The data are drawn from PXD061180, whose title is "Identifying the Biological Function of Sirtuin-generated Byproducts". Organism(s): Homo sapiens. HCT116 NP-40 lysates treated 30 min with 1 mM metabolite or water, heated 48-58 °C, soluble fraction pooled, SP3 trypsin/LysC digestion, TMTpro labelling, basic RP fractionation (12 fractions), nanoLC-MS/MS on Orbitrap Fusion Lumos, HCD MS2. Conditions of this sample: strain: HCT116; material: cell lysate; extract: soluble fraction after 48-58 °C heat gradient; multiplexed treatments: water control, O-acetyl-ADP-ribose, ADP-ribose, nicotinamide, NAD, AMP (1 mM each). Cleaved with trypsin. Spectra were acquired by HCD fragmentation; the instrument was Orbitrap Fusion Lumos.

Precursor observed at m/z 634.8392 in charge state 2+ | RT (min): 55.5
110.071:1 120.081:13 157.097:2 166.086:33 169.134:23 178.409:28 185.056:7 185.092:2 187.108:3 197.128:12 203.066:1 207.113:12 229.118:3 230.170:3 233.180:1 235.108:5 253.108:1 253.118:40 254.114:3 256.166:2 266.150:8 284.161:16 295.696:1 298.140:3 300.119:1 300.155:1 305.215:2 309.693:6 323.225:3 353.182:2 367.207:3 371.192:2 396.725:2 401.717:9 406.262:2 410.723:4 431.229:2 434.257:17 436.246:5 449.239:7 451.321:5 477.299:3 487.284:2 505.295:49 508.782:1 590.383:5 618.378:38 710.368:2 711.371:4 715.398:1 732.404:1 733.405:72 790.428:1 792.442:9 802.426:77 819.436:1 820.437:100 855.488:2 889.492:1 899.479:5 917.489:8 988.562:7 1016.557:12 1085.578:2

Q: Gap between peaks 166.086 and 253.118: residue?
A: The two peaks differ by 87.032; this matches serine (S), residue mass 87.032.

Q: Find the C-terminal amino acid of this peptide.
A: F (phenylalanine).

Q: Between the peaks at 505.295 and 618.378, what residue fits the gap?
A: Subtraction gives 113.083, which matches the residue mass of leucine or isoleucine (L/I) (113.084).

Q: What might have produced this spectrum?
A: [TMTpro]-EAIDSPVSF
Estimated probability: 99%
Could also be: n/a

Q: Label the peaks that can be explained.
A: b5 (820.44) | b5-H2O (802.43) | b4 (733.41) | b2 (505.30) | y2 (253.12) | b3 (618.38) | y1 (166.09) | internal PV-CO (169.13) | b1 (434.26) | internal SPV (284.16) | imm(F) (120.08) | internal PV (197.13) | b7 (1016.56) | a5 (792.44) | b6 (917.49) | internal SPV-H2O (266.15) | internal DS-H2O (185.06) | a7 (988.56) | y4 (449.24) | y2-H2O (235.11) | b6-H2O (899.48) | a3 (590.38) | internal VS (187.11) | a2 (477.30) | internal ID (229.12) | internal SP-CO (157.10) | y4-H2O (431.23) | cleaved tag (305.22) | b2-H2O (487.28) | b8-H2O (1085.58) | a1 (406.26) | internal SP (185.09) | internal SPVS (371.19) | internal DS (203.07) | internal DSP (300.12) | internal AID (300.16) | a6 (889.49) | b4-H2O (715.40)

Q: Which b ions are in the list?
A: b1, b2, b3, b4, b5, b6 and b7.